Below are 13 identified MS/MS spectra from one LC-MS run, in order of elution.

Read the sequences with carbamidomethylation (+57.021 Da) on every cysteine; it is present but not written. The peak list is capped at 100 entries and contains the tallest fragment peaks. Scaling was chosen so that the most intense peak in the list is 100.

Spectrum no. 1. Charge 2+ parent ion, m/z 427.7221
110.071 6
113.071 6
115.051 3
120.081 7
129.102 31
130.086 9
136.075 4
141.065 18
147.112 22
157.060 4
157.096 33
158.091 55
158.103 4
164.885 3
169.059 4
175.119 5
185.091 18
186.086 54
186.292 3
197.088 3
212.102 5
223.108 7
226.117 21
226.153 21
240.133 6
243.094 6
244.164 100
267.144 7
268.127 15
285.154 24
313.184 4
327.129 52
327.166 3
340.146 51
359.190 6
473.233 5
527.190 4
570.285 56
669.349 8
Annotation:
* 147.11 = y1 +K
* 244.16 = y2 +P
* 359.19 = y3 +D
* 473.23 = y4 +N
* 570.29 = y5 +P
* 669.35 = y6 +V
* 186.09 = b2 +NA
* 285.15 = b3 +V
* 129.10 = y1-H2O
* 130.09 = y1-NH3
* 226.15 = y2-H2O
* 169.06 = b2-NH3
* 267.14 = b3-H2O
* 268.13 = b3-NH3
* 158.09 = a2
* 212.10 = internal PN
* 327.13 = internal PND
Call: NAVPNDPK - very strong
Measured neutral mass: 853.430 Da

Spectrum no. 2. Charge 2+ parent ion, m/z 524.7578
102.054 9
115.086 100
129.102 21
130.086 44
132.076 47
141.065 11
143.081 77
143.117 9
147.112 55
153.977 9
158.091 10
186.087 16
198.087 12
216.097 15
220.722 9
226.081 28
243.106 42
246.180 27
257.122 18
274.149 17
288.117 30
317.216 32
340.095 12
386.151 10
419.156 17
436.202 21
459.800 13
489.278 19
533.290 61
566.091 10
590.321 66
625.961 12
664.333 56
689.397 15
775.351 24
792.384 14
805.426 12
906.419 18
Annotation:
* 147.11 = y1 +K
* 246.18 = y2 +V
* 317.22 = y3 +A
* 533.29 = y5 +SE
* 664.33 = y6 +M
* 792.38 = y7 +Q
* 143.08 = b2 +AA
* 257.12 = b3 +N
* 129.10 = y1-H2O
* 130.09 = y1-NH3
* 115.09 = a2
* 158.09 = internal AN-CO
* 186.09 = internal AN
* 243.11 = internal NQ
* 288.12 = internal SEA
* 419.16 = internal MSEA
* 102.05 = immonium E
Call: AANQMSEAVK - very strong
Measured neutral mass: 1047.501 Da

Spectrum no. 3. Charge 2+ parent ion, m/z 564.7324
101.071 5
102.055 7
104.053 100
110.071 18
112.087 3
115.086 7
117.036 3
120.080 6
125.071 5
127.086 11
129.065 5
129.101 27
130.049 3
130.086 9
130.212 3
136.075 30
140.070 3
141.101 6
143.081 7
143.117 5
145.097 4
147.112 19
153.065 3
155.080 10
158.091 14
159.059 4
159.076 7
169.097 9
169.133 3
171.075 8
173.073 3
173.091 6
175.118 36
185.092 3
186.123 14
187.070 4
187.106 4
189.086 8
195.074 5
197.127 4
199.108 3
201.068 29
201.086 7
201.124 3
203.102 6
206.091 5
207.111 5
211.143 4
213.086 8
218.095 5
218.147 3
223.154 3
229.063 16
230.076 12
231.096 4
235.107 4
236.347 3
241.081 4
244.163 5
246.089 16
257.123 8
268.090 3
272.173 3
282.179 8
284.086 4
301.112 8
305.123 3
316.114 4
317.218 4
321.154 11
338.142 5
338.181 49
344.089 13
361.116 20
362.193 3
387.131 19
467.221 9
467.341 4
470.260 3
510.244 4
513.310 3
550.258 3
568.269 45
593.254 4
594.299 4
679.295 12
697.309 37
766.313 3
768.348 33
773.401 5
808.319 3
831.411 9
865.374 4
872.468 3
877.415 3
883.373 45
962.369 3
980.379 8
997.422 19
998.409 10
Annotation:
* 175.12 = y1 +R
* 338.18 = y2 +Y
* 467.22 = y3 +E
* 568.27 = y4 +T
* 697.31 = y5 +E
* 768.35 = y6 +A
* 883.37 = y7 +D
* 997.42 = y8 +N
* 246.09 = b2 +MN
* 361.12 = b3 +D
* 158.09 = y1-NH3
* 321.15 = y2-NH3
* 550.26 = y4-H2O
* 679.30 = y5-H2O
* 229.06 = b2-NH3
* 344.09 = b3-NH3
* 218.10 = a2
* 159.08 = internal DA-CO
* 173.09 = internal AE-CO
* 187.07 = internal DA
* 201.09 = internal AE
* 203.10 = internal ET-CO
* 213.09 = internal ET-H2O
* 230.08 = internal ND
* 231.10 = internal ET
* 301.11 = internal NDA
* 316.11 = internal DAE
* 102.06 = immonium E
* 104.05 = immonium M
* 112.09 = immonium R-NH3
* 136.08 = immonium Y
Call: MNDAETEYR - very strong
Measured neutral mass: 1127.450 Da

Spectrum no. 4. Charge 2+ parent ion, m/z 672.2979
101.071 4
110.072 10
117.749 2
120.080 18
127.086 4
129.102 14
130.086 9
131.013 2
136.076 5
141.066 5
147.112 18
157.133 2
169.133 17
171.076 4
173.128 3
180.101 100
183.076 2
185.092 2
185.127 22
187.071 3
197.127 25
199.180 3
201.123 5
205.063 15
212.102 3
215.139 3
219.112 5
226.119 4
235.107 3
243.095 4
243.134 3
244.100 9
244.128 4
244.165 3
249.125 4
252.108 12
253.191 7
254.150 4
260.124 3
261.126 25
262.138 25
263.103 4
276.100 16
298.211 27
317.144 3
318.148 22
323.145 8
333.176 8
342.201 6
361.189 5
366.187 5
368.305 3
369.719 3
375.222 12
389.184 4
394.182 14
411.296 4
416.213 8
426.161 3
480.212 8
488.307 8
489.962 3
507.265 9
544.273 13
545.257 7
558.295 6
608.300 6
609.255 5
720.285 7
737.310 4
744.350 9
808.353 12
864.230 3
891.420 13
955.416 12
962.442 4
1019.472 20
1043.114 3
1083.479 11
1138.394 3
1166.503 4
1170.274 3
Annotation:
* 147.11 = y1 +K
* 262.14 = y2 +D
* 333.18 = y3 +A
* 480.21 = y4 +M(ox)
* 609.26 = y5 +E
* 737.31 = y6 +Q
* 808.35 = y7 +A
* 955.42 = y8 +F
* 1083.48 = y10 +GA
* 261.13 = b2 +LM(ox)
* 318.15 = b3 +G
* 389.18 = b4 +A
* 129.10 = y1-H2O
* 130.09 = y1-NH3
* 244.13 = y2-H2O
* 416.21 = y4-CH4SO
* 545.26 = y5-CH4SO
* 720.29 = y6-NH3
* 744.35 = y7-CH4SO
* 891.42 = y8-CH4SO
* 1019.47 = y10-CH4SO
* 197.13 = b2-CH4SO
* 254.15 = b3-CH4SO
* 361.19 = a4
* 276.10 = internal M(ox)GA
* 101.07 = immonium Q
* 120.08 = immonium F
Call: LM(ox)GAFAQEM(ox)ADK - very strong
Measured neutral mass: 1342.581 Da

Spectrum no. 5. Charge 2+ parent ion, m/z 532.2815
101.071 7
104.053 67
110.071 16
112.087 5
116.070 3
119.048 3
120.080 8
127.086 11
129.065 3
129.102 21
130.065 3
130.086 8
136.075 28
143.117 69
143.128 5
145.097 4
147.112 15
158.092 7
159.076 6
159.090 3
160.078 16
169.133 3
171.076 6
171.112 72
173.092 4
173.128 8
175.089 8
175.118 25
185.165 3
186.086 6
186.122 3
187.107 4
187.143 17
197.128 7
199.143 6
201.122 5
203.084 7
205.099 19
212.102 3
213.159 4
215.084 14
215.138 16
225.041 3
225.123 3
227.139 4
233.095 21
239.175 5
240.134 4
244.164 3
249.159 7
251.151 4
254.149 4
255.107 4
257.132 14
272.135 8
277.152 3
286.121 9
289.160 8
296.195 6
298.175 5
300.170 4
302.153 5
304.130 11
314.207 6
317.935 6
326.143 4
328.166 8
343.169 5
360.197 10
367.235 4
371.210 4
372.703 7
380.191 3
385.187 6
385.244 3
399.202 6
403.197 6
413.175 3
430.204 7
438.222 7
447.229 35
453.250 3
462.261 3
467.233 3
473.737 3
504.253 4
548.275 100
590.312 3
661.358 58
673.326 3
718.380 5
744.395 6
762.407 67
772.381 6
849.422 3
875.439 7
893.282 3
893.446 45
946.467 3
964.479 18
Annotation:
* 175.12 = y1 +R
* 289.16 = y2 +N
* 360.20 = y3 +A
* 447.23 = y4 +S
* 548.28 = y5 +T
* 661.36 = y6 +L
* 762.41 = y7 +T
* 893.45 = y8 +M
* 964.48 = y9 +A
* 171.11 = b2 +VA
* 302.15 = b3 +M
* 403.20 = b4 +T
* 158.09 = y1-NH3
* 272.14 = y2-NH3
* 343.17 = y3-NH3
* 430.20 = y4-NH3
* 744.40 = y7-H2O
* 372.70 = y7-H2O++
* 875.44 = y8-H2O
* 438.22 = y8-H2O++
* 946.47 = y9-H2O
* 473.74 = y9-H2O++
* 385.19 = b4-H2O
* 143.12 = a2
* 159.08 = internal SA
* 175.09 = internal AM-CO
* 186.09 = internal AN
* 187.14 = internal TL-CO
* 197.13 = internal TL-H2O
* 203.08 = internal AM
* 205.10 = internal MT-CO
* 215.08 = internal MT-H2O
* 215.14 = internal TL
* 233.10 = internal MT
* 286.12 = internal AMT-H2O
* 304.13 = internal AMT
* 104.05 = immonium M
* 112.09 = immonium R-NH3
Call: VAMTLTSANR - very strong
Measured neutral mass: 1062.548 Da

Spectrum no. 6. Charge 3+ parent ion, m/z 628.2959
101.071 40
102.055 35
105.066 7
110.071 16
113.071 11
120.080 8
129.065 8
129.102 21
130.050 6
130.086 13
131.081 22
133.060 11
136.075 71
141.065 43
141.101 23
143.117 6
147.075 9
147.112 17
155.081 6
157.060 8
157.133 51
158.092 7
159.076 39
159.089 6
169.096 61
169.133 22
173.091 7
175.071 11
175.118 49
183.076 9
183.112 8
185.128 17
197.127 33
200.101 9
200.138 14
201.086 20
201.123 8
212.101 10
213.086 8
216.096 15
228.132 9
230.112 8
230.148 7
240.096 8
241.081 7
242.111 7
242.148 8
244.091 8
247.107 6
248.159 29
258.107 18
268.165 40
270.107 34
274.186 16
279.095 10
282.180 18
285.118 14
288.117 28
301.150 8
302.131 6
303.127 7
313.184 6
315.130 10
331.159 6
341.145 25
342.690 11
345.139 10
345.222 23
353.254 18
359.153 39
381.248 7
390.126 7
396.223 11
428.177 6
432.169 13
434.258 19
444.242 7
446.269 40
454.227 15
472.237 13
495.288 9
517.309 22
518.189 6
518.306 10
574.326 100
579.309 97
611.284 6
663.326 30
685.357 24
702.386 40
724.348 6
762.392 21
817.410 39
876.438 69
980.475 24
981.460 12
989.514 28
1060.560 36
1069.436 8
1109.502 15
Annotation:
* 175.12 = y1 +R
* 274.19 = y2 +V
* 345.22 = y3 +A
* 446.27 = y4 +T
* 517.31 = y5 +A
* 574.33 = y6 +G
* 702.39 = y7 +Q
* 817.41 = y8 +D
* 980.48 = y9 +Y
* 159.08 = b2 +GT
* 288.12 = b3 +E
* 359.15 = b4 +A
* 472.24 = b5 +I
* 158.09 = y1-NH3
* 685.36 = y7-NH3
* 342.69 = y7-H2O++
* 141.07 = b2-H2O
* 270.11 = b3-H2O
* 341.15 = b4-H2O
* 454.23 = b5-H2O
* 131.08 = a2
* 331.16 = a4
* 444.24 = a5
* 212.10 = internal GAT-H2O
* 230.11 = internal GAT
* 285.12 = internal SSQ-H2O
* 301.15 = internal GATA
* 302.13 = internal TEA
* 303.13 = internal SSQ
* 345.14 = internal SQE
* 432.17 = internal SSQE
* 101.07 = immonium Q
* 102.06 = immonium E
* 136.08 = immonium Y
Call: GTEAISSQEYDQGATAVR - very strong
Measured neutral mass: 1881.866 Da

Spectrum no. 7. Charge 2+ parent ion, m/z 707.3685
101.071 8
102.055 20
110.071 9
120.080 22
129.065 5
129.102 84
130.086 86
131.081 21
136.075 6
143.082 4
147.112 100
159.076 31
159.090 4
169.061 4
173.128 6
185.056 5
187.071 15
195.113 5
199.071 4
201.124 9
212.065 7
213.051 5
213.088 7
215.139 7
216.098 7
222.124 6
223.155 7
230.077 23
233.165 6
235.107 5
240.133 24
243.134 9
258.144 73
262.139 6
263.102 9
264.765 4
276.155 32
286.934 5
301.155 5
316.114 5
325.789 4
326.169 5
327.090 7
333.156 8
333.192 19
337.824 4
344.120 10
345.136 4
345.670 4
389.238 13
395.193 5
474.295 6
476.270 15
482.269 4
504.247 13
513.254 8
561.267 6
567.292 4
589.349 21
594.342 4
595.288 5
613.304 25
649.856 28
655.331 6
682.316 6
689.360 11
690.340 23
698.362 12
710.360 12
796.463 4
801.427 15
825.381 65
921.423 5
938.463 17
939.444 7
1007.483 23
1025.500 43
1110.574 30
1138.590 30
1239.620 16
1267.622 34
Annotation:
* 147.11 = y1 +K
* 276.16 = y2 +E
* 389.24 = y3 +L
* 476.27 = y4 +S
* 589.35 = y5 +I
* 801.43 = y7 +PD
* 649.86 = y11++
* 230.08 = b2 +DN
* 344.12 = b3 +N
* 613.30 = b5 +LR
* 710.36 = b6 +P
* 825.38 = b7 +D
* 938.46 = b8 +I
* 1025.50 = b9 +S
* 513.25 = b9++
* 1138.59 = b10 +L
* 1267.62 = b11 +E
* 129.10 = y1-H2O
* 130.09 = y1-NH3
* 258.14 = y2-H2O
* 212.07 = b2-H2O
* 213.05 = b2-NH3
* 327.09 = b3-NH3
* 595.29 = b5-H2O
* 1007.48 = b9-H2O
* 504.25 = b9-H2O++
* 698.36 = p-H2O++
* 173.13 = internal IS-CO
* 201.12 = internal IS
* 213.09 = internal PD
* 215.14 = internal LE-CO
* 243.13 = internal LE
* 326.17 = internal PDI
* 482.27 = internal LRPD
* 655.33 = internal PDISLE
* 102.06 = immonium E
Call: DNNLRPDISLEK - very strong
Measured neutral mass: 1412.722 Da

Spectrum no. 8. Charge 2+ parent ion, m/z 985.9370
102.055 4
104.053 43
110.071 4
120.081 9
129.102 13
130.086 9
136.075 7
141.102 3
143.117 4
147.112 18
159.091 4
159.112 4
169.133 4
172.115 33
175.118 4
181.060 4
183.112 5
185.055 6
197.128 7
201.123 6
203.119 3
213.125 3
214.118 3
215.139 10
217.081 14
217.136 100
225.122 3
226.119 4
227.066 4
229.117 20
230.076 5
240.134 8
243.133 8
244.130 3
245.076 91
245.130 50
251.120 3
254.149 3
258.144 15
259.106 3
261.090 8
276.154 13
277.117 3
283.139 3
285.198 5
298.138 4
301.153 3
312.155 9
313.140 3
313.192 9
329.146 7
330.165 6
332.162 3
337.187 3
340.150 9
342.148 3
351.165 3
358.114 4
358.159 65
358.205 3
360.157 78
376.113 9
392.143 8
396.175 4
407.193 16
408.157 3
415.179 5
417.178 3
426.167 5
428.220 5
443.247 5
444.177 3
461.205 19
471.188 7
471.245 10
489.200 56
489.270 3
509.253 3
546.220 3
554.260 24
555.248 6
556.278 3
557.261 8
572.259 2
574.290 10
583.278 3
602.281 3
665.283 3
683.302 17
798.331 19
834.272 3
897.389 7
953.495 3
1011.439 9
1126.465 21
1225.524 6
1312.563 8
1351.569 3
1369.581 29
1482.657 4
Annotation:
* 147.11 = y1 +K
* 276.15 = y2 +E
* 407.19 = y3 +M
* 554.26 = y4 +F
* 683.30 = y5 +E
* 798.33 = y6 +D
* 897.39 = y7 +V
* 1011.44 = y8 +N
* 1126.47 = y9 +D
* 1225.52 = y10 +V
* 1312.56 = y11 +S
* 1369.58 = y12 +G
* 1482.66 = y13 +I
* 245.13 = b2 +ML
* 360.16 = b3 +D
* 489.20 = b4 +E
* 602.28 = b5 +I
* 129.10 = y1-H2O
* 130.09 = y1-NH3
* 258.14 = y2-H2O
* 665.28 = y5-H2O
* 1351.57 = y12-H2O
* 342.15 = b3-H2O
* 471.19 = b4-H2O
* 217.14 = a2
* 332.16 = a3
* 461.21 = a4
* 574.29 = a5
* 201.12 = internal LD-CO
* 214.12 = internal NV
* 215.14 = internal EI-CO
* 217.08 = internal DE-CO
* 225.12 = internal EI-H2O
* 226.12 = internal GSV-H2O
* 227.07 = internal DE-H2O
* 229.12 = internal LD
* 230.08 = internal DN
* 243.13 = internal EI
* 244.13 = internal GSV
* 245.08 = internal DE
* 259.11 = internal EF-H2O
* 261.09 = internal ME
* 277.12 = internal EF
* 329.15 = internal VDN
* 340.15 = internal LDE-H2O
* 358.16 = internal LDE
* 392.14 = internal DEF
* 408.16 = internal EFM
* 415.18 = internal DEIG
* 471.25 = internal LDEI
* 102.06 = immonium E
* 104.05 = immonium M
* 120.08 = immonium F
Call: MLDEIGSVDNVDEFMEK - very strong
Measured neutral mass: 1969.859 Da

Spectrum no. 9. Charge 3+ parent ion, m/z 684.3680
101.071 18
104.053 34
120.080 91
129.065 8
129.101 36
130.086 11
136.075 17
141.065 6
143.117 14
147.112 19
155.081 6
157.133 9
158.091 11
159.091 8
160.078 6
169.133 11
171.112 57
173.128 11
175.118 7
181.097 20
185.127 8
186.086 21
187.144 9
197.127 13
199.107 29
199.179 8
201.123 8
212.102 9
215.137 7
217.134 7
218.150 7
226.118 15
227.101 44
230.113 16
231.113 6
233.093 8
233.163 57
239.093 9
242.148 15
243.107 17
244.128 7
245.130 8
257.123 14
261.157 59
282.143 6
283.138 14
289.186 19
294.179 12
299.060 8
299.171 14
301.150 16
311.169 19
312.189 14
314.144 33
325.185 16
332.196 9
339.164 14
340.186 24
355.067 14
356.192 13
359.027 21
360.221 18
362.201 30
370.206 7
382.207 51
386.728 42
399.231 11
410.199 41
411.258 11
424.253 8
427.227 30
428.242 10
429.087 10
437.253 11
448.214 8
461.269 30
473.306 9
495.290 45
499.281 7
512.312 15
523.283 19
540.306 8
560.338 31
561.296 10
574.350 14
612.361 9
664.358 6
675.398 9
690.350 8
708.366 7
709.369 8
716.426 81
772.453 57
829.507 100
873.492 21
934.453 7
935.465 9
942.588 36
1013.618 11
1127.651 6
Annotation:
* 147.11 = y1 +K
* 362.20 = y3 +TN
* 461.27 = y4 +V
* 574.35 = y5 +I
* 675.40 = y6 +T
* 772.45 = y7 +P
* 386.73 = y7++
* 873.49 = y8 +T
* 437.25 = y8++
* 261.16 = b2 +LF
* 332.20 = b3 +A
* 561.30 = b5 +TQ
* 708.37 = b6 +F
* 934.45 = b8 +PE
* 129.10 = y1-H2O
* 130.09 = y1-NH3
* 244.13 = y2-NH3
* 428.24 = y8-H2O++
* 690.35 = b6-H2O
* 233.16 = a2
* 283.14 = internal ATQ-H2O
* 294.18 = internal PTI-H2O
* 301.15 = internal ATQ
* 312.19 = internal PTI
* 340.19 = internal PEL
* 411.26 = internal PTIV
* 448.21 = internal FATQ
* 101.07 = immonium Q
* 104.05 = immonium M
* 120.08 = immonium F
Call: LFATQFPELMTPTIVTNK - very strong
Measured neutral mass: 2050.082 Da
Another precursor seems to contribute: LGANAILGVSLAAAK [z=2] - b2 171.11, y2 218.15, b3 242.15, y3 289.19, b4 356.19, y4 360.22, b5 427.23, y5 473.31, b6 540.31, y6 560.34, y8 716.43, y9 829.51, y10 942.59

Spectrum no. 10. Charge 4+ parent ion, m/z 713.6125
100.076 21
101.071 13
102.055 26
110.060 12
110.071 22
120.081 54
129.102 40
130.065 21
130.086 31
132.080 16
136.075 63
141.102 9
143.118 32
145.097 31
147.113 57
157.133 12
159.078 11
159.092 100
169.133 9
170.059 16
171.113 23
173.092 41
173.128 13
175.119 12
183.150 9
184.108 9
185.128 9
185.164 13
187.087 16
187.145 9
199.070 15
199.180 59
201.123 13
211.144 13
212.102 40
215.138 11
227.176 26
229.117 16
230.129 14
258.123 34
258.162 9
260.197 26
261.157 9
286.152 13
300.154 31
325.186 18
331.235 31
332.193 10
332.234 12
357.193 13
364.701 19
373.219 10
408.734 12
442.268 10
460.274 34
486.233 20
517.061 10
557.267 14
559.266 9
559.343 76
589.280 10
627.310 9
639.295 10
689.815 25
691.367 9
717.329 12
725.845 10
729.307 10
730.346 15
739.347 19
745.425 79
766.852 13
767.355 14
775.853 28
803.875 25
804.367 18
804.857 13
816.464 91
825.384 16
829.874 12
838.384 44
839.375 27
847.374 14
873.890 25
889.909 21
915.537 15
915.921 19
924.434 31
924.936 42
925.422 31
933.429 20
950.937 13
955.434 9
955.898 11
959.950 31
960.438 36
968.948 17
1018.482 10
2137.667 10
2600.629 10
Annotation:
* 147.11 = y1 +K
* 260.20 = y2 +L
* 331.24 = y3 +A
* 460.27 = y4 +E
* 559.34 = y5 +V
* 745.43 = y6 +W
* 373.22 = y6++
* 816.46 = y7 +A
* 408.73 = y7++
* 915.54 = y8 +V
* 173.09 = b2 +AT
* 775.85 = b13++
* 825.38 = b14++ +V
* 889.91 = b15++ +E
* 933.43 = b16++ +S
* 968.95 = b17++ +A
* 1018.48 = b18++ +V
* 129.10 = y1-H2O
* 130.09 = y1-NH3
* 442.27 = y4-H2O
* 364.70 = y6-NH3++
* 766.85 = b13-H2O++
* 767.36 = b13-NH3++
* 924.43 = b16-H2O++
* 924.94 = b16-NH3++
* 959.95 = b17-H2O++
* 960.44 = b17-NH3++
* 145.10 = a2
* 143.12 = internal AV-CO
* 157.13 = internal AL-CO
* 171.11 = internal AV
* 173.13 = internal TV-CO
* 184.11 = internal PN-CO
* 185.13 = internal AL
* 201.12 = internal TV
* 212.10 = internal PN
* 229.12 = internal VE
* 230.13 = internal AW-CO
* 258.12 = internal AW
* 286.15 = internal WV
* 300.15 = internal VEA
* 325.19 = internal PNL
* 357.19 = internal VAW
* 486.23 = internal AWVE
* 102.06 = immonium E
* 110.07 = immonium H
* 159.09 = immonium W
Call: ATPNLHTWRPCDTVESAVAWVEALK - very strong
Measured neutral mass: 2850.421 Da

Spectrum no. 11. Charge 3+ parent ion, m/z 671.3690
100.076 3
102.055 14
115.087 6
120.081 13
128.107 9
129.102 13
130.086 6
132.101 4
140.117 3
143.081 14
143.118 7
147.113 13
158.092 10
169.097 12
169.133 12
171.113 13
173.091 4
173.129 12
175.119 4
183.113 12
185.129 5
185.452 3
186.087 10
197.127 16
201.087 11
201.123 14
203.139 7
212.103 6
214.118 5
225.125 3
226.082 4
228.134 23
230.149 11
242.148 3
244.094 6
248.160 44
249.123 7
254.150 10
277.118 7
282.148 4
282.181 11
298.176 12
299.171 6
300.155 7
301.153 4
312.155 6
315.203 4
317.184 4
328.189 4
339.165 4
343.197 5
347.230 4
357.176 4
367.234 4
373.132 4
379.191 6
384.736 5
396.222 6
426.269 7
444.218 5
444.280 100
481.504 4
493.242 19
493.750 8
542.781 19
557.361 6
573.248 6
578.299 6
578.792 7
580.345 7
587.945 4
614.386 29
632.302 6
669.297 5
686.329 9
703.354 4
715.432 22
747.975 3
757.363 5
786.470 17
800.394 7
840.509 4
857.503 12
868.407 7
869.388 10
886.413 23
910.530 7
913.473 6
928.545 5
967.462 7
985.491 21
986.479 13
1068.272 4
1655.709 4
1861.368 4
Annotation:
* 147.11 = y1 +K
* 248.16 = y2 +T
* 347.23 = y3 +V
* 444.28 = y4 +P
* 557.36 = y5 +I
* 614.39 = y6 +G
* 715.43 = y7 +T
* 786.47 = y8 +A
* 857.50 = y9 +A
* 928.55 = y10 +A
* 201.12 = b2 +VT
* 573.25 = b5 +ENE
* 686.33 = b6 +I
* 757.36 = b7 +A
* 886.41 = b8 +E
* 985.49 = b9 +V
* 129.10 = y1-H2O
* 130.09 = y1-NH3
* 230.15 = y2-H2O
* 426.27 = y4-H2O
* 384.74 = y8-H2O++
* 910.53 = y10-H2O
* 183.11 = b2-H2O
* 312.16 = b3-H2O
* 669.30 = b6-NH3
* 868.41 = b8-H2O
* 869.39 = b8-NH3
* 967.46 = b9-H2O
* 173.13 = a2
* 115.09 = internal AA-CO
* 143.08 = internal AA
* 143.12 = internal VA-CO
* 169.13 = internal PV-CO
* 171.11 = internal VA
* 173.09 = internal AT
* 185.13 = internal IA
* 197.13 = internal PV
* 201.09 = internal AE
* 214.12 = internal AAA
* 226.08 = internal EN-H2O
* 242.15 = internal VAA
* 244.09 = internal EN
* 298.18 = internal PVT
* 300.16 = internal AEV
* 339.17 = internal NEI-H2O
* 343.20 = internal ATGI
* 357.18 = internal NEI
* 367.23 = internal GIPV
* 373.13 = internal ENE
* 102.06 = immonium E
Call: VTENEIAEVVAAATGIPVTK - very strong
Measured neutral mass: 2011.085 Da

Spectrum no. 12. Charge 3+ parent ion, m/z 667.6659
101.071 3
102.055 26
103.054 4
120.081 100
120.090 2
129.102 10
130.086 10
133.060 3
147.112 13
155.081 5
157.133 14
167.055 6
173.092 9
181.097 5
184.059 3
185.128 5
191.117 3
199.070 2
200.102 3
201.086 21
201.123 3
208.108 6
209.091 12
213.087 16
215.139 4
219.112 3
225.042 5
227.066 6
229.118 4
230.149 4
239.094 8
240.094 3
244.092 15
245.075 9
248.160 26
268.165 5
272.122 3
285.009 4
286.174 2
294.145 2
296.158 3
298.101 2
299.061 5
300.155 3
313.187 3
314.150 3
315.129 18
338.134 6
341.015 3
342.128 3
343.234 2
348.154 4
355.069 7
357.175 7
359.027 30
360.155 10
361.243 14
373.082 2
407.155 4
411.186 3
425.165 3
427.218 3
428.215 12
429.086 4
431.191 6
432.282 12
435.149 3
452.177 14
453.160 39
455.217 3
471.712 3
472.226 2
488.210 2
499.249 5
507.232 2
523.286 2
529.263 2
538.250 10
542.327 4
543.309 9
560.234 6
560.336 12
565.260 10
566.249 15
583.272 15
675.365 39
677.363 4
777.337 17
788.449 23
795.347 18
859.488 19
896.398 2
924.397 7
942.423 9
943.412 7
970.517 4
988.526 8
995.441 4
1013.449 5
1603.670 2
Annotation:
* 147.11 = y1 +K
* 248.16 = y2 +T
* 361.24 = y3 +L
* 432.28 = y4 +A
* 560.34 = y5 +Q
* 675.37 = y6 +D
* 788.45 = y7 +I
* 859.49 = y8 +A
* 988.53 = y9 +E
* 583.27 = b5
* 795.35 = b7 +PD
* 942.42 = b8 +F
* 1013.45 = b9 +A
* 129.10 = y1-H2O
* 130.09 = y1-NH3
* 230.15 = y2-H2O
* 343.23 = y3-H2O
* 542.33 = y5-H2O
* 543.31 = y5-NH3
* 970.52 = y9-H2O
* 208.11 = b2-H2O
* 209.09 = b2-NH3
* 338.13 = b3-NH3
* 452.18 = b4-H2O
* 453.16 = b4-NH3
* 565.26 = b5-H2O
* 566.25 = b5-NH3
* 777.34 = b7-H2O
* 924.40 = b8-H2O
* 995.44 = b9-H2O
* 101.07 = a1
* 157.13 = internal AI-CO
* 173.09 = internal AE-CO
* 185.13 = internal AI
* 191.12 = internal FA-CO
* 200.10 = internal QA
* 201.09 = internal AE
* 201.12 = internal DI-CO
* 213.09 = internal PD
* 215.14 = internal LT
* 219.11 = internal FA
* 227.07 = internal ED-H2O
* 229.12 = internal DI
* 244.09 = internal DQ
* 245.08 = internal ED
* 268.17 = internal ALT-H2O
* 272.12 = internal AEA
* 286.17 = internal ALT
* 300.16 = internal AID
* 313.19 = internal QAL
* 315.13 = internal DQA
* 342.13 = internal PED
* 348.15 = internal FAE
* 357.18 = internal IDQ
* 360.16 = internal PDF
* 428.22 = internal AIDQ
* 431.19 = internal PDFA
* 560.23 = internal PDFAE
* 102.06 = immonium E
* 120.08 = immonium F
Call: QPEDIPDFAEAIDQALTK - very strong
Measured neutral mass: 1999.976 Da

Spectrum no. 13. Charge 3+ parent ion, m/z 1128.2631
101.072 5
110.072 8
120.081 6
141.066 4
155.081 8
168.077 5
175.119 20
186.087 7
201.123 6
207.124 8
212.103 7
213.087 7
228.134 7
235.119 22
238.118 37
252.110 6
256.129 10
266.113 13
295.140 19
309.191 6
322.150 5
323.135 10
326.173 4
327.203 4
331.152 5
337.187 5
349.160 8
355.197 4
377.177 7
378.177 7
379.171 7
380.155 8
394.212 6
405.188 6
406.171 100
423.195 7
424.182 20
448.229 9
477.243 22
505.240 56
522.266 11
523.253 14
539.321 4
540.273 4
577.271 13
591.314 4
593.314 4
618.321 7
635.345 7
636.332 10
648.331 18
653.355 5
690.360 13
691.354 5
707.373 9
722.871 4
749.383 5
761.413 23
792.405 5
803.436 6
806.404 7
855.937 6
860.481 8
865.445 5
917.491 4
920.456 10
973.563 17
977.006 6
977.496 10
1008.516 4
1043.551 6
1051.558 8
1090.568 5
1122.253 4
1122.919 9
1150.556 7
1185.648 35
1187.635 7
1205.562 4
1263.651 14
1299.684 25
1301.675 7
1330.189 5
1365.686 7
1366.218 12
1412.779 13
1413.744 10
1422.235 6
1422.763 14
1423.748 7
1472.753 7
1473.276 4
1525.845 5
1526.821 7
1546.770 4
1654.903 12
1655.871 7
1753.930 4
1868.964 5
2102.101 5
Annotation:
* 175.12 = y1 +R
* 377.18 = y3 +SD
* 591.31 = y5 +TL
* 648.33 = y6 +G
* 761.41 = y7 +L
* 860.48 = y8 +V
* 973.56 = y9 +L
* 1185.65 = y11 +PD
* 1299.68 = y12 +N
* 1412.78 = y13 +I
* 1525.85 = y14 +I
* 1654.90 = y15 +E
* 2102.10 = y19
* 1051.56 = y19++
* 1330.19 = y24++
* 1422.24 = y26++ +LA
* 186.09 = b2 +QG
* 540.27 = b6
* 653.36 = b7 +L
* 1413.74 = y26-NH3++
* 168.08 = b2-H2O
* 266.11 = b3-NH3
* 322.15 = b4-H2O
* 323.14 = b4-NH3
* 423.20 = b5-H2O
* 424.18 = b5-NH3
* 522.27 = b6-H2O
* 523.25 = b6-NH3
* 635.35 = b7-H2O
* 636.33 = b7-NH3
* 707.37 = b8-NH3
* 1150.56 = b12-H2O
* 1263.65 = b13-H2O
* 749.38 = b15-H2O++
* 806.40 = b16-H2O++
* 855.94 = b17-H2O++
* 920.46 = b18-H2O++
* 977.01 = b19-H2O++
* 977.50 = b19-NH3++
* 1090.57 = b21-H2O++
* 101.07 = a1
* 1122.25 = p-H2O+++
* 155.08 = internal GP
* 201.12 = internal TV
* 207.12 = internal PH-CO
* 212.10 = internal NP
* 213.09 = internal PD
* 228.13 = internal IN
* 235.12 = internal PH
* 238.12 = internal PGT-H2O
* 252.11 = internal HN
* 256.13 = internal PGT
* 349.16 = internal PHN
* 355.20 = internal PGTV
* 448.23 = internal PHNV
* 477.24 = internal ELPH
* 539.32 = internal PGTVLA
* 577.27 = internal PHNVE
* 110.07 = immonium H
Call: QGPGTVLASDIELPHNVEIINPDLVLGTLSDR - very strong
Measured neutral mass: 3381.767 Da

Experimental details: Enzyme used for proteolysis: trypsin. The measurements used Q Exactive as the mass spectrometer and HCD for fragmentation.